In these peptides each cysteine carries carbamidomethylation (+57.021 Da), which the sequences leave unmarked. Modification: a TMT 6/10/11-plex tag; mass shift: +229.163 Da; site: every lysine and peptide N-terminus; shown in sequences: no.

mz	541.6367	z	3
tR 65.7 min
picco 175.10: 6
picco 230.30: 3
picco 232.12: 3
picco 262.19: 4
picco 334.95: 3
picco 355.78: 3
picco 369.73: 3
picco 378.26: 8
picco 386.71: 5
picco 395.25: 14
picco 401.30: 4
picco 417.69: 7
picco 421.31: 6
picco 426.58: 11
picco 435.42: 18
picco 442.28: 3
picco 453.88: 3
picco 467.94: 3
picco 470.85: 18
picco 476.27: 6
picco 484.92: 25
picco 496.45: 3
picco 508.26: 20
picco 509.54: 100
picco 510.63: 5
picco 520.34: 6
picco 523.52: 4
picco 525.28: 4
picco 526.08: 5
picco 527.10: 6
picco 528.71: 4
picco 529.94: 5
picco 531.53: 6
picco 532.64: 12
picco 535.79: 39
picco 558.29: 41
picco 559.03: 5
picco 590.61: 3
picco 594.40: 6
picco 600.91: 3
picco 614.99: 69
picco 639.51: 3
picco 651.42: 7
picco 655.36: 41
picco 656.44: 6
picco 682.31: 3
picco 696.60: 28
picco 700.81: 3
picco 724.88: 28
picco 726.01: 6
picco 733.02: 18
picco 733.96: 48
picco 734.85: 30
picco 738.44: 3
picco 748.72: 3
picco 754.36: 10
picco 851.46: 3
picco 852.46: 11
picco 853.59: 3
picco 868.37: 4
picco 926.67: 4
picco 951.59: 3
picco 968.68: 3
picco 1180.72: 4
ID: GRPAGSNVFLYGR
Confidence: 0.99
Also possible: none close
Modifications: only the fixed ones
Formula: C70[13C]4H116N21[15N]O19
Calculated monoisotopic mass: 1621.8892 Da
Bonds covered: 8 of 12
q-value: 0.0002
Precursor neutral mass: 1621.888 Da
Fragment annotation: y1 (175.10), y2 (232.12), y3 (395.25), b7 2+ (435.42), b8 2+ (484.92), y4 (508.26), p-H2O 3+ (535.79), b9 2+ (558.29), b4-NH3 (594.40), b10 2+ (614.99), b5-NH3 (651.42), y5 (655.36), y5 isotope (656.44), b11 2+ (696.60), b12 2+ (724.88), y6 (754.36), b7-NH3 (852.46), b7-NH3 isotope (853.59), y7 (868.37), y11 (1180.72)

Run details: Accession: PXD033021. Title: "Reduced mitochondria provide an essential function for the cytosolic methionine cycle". The biological source of the sample is Paratrimastix pyriformis. Experimental condition: material: cells; tmt channels: differential centrifugation subcellular fractions (LOPIT). The sample was digested using trypsin. Fragment spectra were generated by CID and measured on Orbitrap Fusion. Expect fragment mass errors of up to 0.5 m/z.